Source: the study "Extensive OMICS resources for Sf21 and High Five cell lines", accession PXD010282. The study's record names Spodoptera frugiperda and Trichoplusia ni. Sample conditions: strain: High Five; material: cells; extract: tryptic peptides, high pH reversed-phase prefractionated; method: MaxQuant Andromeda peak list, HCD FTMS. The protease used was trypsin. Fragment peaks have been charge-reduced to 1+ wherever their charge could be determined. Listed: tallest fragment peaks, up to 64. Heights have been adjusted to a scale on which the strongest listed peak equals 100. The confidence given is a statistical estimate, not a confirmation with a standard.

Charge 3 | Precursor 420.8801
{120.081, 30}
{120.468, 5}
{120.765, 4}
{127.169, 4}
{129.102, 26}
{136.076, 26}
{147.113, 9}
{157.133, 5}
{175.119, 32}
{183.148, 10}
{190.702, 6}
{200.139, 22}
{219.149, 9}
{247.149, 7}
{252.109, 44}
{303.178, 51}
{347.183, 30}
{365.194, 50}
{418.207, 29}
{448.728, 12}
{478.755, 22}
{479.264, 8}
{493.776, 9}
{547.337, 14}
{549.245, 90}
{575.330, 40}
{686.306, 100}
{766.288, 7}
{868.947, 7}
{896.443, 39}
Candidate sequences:
  HNLPIHMDGAR (favoured)
  HNIPLHMDGAR (outside chance)
Precursor neutral mass: 1259.618 Da
Marked peaks, assuming the first: 686.306 is y6, 549.245 is y5, 303.178 is y3, 365.194 is b3, 252.109 is b2, 575.330 is b5, 896.443 is y8, 175.119 is y1, 347.183 is b3-H2O, 418.207 is y4, 547.337 is a5, 448.728 is y8²⁺